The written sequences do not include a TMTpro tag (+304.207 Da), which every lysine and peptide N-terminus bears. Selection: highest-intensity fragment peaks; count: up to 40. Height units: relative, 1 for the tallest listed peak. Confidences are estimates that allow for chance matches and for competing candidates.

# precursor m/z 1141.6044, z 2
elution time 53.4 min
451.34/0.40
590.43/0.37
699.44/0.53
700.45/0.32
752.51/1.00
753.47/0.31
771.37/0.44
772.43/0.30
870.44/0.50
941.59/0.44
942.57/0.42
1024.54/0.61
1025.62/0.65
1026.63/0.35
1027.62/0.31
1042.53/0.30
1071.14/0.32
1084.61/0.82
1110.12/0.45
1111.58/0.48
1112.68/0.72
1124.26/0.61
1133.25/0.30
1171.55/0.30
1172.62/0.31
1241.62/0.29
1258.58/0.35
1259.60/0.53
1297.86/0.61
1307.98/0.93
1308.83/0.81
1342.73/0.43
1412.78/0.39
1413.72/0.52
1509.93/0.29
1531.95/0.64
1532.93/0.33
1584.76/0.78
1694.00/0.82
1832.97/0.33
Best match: YSSEVATESPLDFTK
Reliability: very high, 99%
Modifications: only the fixed ones
Chemical formula: C90[13C]14H162N18[15N]4O34
Theoretical neutral mass: 2281.1975 Da
Mass error: -1.4 ppm
Matched intensity: 26%
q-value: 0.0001
From protein: Nucleolar complex protein 3 homolog (NOC3L, Q8WTT2)
Protein positions: 779-793
Organism: Homo sapiens
Fragment matches:
451.34/0.40 <y1>
590.43/0.37 <unassigned>
699.44/0.53 <y3>
700.45/0.32 <unassigned>
752.51/1.00 <unassigned>
753.47/0.31 <unassigned>
771.37/0.44 <b4>
772.43/0.30 <unassigned>
870.44/0.50 <b5>
941.59/0.44 <b6>
942.57/0.42 <unassigned>
1024.54/0.61 <y6>
1025.62/0.65 <unassigned>
1026.63/0.35 <unassigned>
1027.62/0.31 <unassigned>
1042.53/0.30 <b7>
1071.14/0.32 <unassigned>
1084.61/0.82 <unassigned>
1110.12/0.45 <unassigned>
1111.58/0.48 <y7>
1112.68/0.72 <unassigned>
1124.26/0.61 <unassigned>
1133.25/0.30 <unassigned>
1171.55/0.30 <b8>
1172.62/0.31 <unassigned>
1241.62/0.29 <b9-NH3>
1258.58/0.35 <b9>
1259.60/0.53 <unassigned>
1297.86/0.61 <unassigned>
1307.98/0.93 <unassigned>
1308.83/0.81 <unassigned>
1342.73/0.43 <unassigned>
1412.78/0.39 <y10>
1413.72/0.52 <unassigned>
1509.93/0.29 <unassigned>
1531.95/0.64 <unassigned>
1532.93/0.33 <unassigned>
1584.76/0.78 <unassigned>
1694.00/0.82 <unassigned>
1832.97/0.33 <unassigned>

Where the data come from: Sample organism: Homo sapiens. Proteins were digested with trypsin. These are CID spectra acquired on Orbitrap Fusion Lumos. Fragment tolerance: 0.5 m/z.